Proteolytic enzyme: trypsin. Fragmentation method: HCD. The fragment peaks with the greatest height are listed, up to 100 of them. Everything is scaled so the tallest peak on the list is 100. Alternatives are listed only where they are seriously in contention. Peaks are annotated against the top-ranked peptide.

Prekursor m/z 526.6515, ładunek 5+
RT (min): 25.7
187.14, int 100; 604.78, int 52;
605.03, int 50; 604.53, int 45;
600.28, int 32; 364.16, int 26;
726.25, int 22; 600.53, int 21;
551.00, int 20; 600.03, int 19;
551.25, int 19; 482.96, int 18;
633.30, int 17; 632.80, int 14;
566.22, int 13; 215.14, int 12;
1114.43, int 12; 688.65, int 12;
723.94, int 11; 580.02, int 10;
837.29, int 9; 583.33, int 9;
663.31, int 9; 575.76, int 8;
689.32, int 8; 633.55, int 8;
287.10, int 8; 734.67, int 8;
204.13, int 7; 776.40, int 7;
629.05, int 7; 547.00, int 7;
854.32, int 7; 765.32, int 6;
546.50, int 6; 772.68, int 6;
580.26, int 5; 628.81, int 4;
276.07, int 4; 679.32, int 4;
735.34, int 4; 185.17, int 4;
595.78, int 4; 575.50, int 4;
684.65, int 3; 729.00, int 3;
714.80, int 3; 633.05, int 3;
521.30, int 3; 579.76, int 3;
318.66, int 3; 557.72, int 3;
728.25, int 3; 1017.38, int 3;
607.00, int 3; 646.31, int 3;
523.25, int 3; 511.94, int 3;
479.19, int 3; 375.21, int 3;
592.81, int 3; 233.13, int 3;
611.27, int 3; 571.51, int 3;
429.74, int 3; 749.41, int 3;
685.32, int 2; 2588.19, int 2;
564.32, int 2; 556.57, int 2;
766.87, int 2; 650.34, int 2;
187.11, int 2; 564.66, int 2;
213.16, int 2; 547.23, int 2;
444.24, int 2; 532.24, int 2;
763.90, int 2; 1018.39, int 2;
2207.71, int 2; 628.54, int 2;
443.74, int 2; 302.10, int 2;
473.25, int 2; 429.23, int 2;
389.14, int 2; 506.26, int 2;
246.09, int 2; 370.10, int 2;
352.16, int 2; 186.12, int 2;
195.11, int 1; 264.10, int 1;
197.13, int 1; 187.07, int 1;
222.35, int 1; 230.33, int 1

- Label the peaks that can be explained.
    204.13 y2 +GK
  364.16 y3 +C(+57.02)
  479.19 y4 +D
  566.22 y5 +S
  726.25 y6 +C(+57.02)
  854.32 y7 +Q
  1017.38 y8 +Y
  1114.43 y9 +P
  557.72 y9++
  714.80 y12++ +GEK
  765.32 y13++ +T
  688.65 y17+++
  772.68 y19+++ +DH
  215.14 b2 +TL
  429.23 b4 +VD
  186.12 y2-H2O
  187.11 y2-NH3
  837.29 y7-NH3
  197.13 b2-H2O
  592.81 b10-NH3++
  749.41 b13-H2O++
  187.14 a2
  523.25 parent-NH3^5
  352.16 int(VDH)

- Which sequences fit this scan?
  TLVDHQRIHTGEKPYQC(+57.02)SDC(+57.02)GK (confidence 0.99)

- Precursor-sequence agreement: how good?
  Compared with the calculated m/z (526.6507), the error amounts to +1.4 ppm.

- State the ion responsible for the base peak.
  The peak at m/z 187.14 comes from a2, that is, the first 2 residues (TL), charge 1+, minus CO.

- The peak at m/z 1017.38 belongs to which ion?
  The m/z 1017.38 peak is y8, meaning the last 8 residues (YQCSDCGK), charge 1+.